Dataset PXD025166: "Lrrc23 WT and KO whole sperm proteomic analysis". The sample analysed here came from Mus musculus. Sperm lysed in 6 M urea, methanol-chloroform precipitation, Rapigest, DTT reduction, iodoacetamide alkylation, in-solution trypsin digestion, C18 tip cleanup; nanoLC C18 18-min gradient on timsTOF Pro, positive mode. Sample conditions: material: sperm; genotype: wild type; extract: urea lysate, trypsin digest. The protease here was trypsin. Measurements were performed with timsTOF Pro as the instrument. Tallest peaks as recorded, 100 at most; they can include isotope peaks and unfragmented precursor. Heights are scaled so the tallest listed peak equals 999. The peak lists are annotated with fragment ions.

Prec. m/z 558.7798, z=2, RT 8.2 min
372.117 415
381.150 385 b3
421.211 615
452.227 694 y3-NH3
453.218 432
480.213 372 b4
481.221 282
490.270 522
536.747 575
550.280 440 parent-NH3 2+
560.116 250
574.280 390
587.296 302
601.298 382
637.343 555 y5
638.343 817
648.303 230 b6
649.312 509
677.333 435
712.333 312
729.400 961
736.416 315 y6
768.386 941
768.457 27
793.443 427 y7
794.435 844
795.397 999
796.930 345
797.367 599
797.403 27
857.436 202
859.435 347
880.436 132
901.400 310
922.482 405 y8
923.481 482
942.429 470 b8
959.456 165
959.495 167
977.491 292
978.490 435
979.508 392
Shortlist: {"[+57.0215]-HEGVPAFFR": "60%", "H[+57.0215]EGVPAFFR": "10%"}
These differ only in where the modification sits.